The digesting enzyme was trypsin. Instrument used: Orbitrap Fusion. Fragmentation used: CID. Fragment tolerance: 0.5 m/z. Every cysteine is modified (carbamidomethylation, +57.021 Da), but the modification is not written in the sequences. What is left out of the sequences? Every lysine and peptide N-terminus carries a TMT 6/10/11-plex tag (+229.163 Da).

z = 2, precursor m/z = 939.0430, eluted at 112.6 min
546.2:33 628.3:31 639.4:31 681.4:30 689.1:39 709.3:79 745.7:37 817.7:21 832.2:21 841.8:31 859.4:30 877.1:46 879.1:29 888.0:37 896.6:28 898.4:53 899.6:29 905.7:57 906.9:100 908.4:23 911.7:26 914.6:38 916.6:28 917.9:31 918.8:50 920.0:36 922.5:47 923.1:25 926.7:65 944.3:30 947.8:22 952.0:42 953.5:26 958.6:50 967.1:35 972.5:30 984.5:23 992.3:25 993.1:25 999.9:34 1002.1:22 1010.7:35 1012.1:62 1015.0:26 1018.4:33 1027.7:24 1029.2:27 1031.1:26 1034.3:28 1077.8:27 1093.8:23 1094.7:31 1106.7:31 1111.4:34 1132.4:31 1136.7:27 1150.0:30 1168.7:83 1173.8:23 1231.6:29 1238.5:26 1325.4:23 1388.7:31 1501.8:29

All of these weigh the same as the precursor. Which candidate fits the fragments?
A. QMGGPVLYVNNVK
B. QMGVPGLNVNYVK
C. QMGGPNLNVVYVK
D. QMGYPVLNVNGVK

Answer: D

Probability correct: 0.99
Peak labels:
y6	859.4
y7	972.5
y9	1168.7
y11	1388.7
b3	546.2
b4	709.3
b7	1018.4
b8	1132.4
b9	1231.6
b12	1501.8
y4-H2O	628.3
a4	681.4